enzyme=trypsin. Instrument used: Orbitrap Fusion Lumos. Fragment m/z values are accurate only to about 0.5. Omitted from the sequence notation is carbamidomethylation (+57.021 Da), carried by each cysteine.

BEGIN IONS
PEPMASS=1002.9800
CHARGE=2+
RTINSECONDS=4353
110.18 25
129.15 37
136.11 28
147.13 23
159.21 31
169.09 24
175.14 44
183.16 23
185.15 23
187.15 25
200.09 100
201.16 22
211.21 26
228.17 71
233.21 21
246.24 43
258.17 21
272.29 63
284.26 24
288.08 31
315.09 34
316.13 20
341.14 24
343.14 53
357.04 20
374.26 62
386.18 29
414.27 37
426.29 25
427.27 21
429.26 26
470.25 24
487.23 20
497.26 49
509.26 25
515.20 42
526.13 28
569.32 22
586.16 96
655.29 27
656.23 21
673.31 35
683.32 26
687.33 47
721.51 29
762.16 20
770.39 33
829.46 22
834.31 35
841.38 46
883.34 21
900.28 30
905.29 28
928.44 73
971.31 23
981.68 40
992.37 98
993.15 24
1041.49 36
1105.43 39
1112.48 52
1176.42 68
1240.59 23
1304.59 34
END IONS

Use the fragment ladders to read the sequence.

The precursor ion at m/z 1002.9800 carries charge 2+, so its neutral mass is 2003.945 Da.

y series from the C-terminal end, starting value H2O + H+ (19.018):
y1 175.14: +156.12 = R
y2 246.24: +71.10 = A
y3 374.26: +128.02 = K/Q
y5 586.16: +211.90 = a gap (could be D + P, or L/I + V, in either order)
y6 687.33: +101.17 = T
y7 834.31: +146.98 = possibly F, or M(+15.99)
y8 905.29: +70.98 = A
y9 992.37: +87.08 = S
y10 1105.43: +113.06 = L/I
y11 1176.42: +70.99 = A
y12 1304.59: +128.17 = K/Q
Going from the last y ion to the whole peptide (MH+): 700.36 = a stretch of undetermined residues

b series, read from the N-terminus, starting from a proton (1.007):
b2 228.17: +227.16 = a gap (could be A + R, or K/Q + V, or L/I + N, in either order)
b3 343.14: +114.97 = D
b4 414.27: +71.13 = A
b5 515.20: +100.93 = T
b7 829.46: +314.26 = a gap (could be K/Q + W, in either order)
b8 900.28: +70.82 = A

Joining the ladders at b 515.20 and y 1304.59: 186.17 = W

What the steps support is <227.16>DATW(K/Q)ALSA<146.98>T<211.90>(K/Q)AR; they leave the rest open. Each L may be isoleucine.

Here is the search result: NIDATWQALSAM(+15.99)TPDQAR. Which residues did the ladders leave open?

Gap 227.16 -> NI (227.127)
Gap 146.98 -> M(+15.99) (147.035)
Gap 211.90 -> PD (212.080)
Peptide mass: 2003.937 Da (calculated).

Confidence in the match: 99%
Assigned peaks: 159.21 immonium W; 175.14 y1+; 200.09 a2+; 211.21 b2-NH3+; 228.17 b2+; 246.24 y2+; 315.09 a3+; 343.14 b3+; 374.26 y3+; 386.18 a4+; 414.27 b4+; 487.23 a5+; 515.20 b5+; 569.32 y5-NH3+; 586.16 y5+; 673.31 a6+; 683.32 b6-H2O+; 687.33 y6+; 829.46 b7+; 834.31 y7+; 883.34 b8-NH3+; 900.28 b8+; 905.29 y8+; 992.37 y9+; 1105.43 y10+; 1176.42 y11+; 1304.59 y12+